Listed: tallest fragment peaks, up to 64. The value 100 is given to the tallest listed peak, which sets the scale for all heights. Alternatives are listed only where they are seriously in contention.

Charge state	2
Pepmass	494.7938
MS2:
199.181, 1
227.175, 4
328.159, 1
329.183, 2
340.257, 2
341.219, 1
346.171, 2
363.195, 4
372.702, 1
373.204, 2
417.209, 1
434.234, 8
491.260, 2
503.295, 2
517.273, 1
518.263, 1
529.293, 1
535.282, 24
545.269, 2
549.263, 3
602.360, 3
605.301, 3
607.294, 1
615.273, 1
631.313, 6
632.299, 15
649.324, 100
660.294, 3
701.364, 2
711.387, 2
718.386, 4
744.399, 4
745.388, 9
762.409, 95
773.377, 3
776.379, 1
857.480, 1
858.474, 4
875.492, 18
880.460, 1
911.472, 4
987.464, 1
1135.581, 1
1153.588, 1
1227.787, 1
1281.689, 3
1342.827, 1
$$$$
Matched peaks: y3 +TSR at 363.195, y5 +AT at 535.282, y7 +GG at 649.324, y8 +I at 762.409, y9 +L at 875.492, b2 +LL at 227.175, b3 +I at 340.257, y3-NH3 at 346.171, y5-H2O at 517.273, y7-H2O at 631.313, y7-NH3 at 632.299, y8-H2O at 744.399, y8-NH3 at 745.388, y8-H2O^2+ at 372.702, y9-H2O at 857.480, y9-NH3 at 858.474, a2 at 199.181, internal LIGG at 341.219
ID: LLIGGATTSR
Confidence: good
Also possible: LLIGGTATSR, speculative
The peaks leave doubt about the order of one residue pair.
Molecular formula: C42H77N13O14; Monoisotopic mass: 987.5713 Da; Precursor mass error: +1.8 ppm; Intensity explained: 82%; Backbone bonds with an ion: 5 of 9; Termini: one end was not made by the enzyme; Stretches of unproven order: A6-T7, T8-R10

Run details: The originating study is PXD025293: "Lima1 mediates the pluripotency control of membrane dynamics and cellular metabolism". Species: Mus musculus. Recorded for this sample: treatment: proximity-dependent biotinylation of Lima1 interactors; extract: anti-biotin antibody enrichment of biotinylated peptides. Digestion was done with trypsin. MS/MS acquired on timsTOF Pro. Where isotope peaks gave a fragment's charge, it was converted to its singly charged m/z.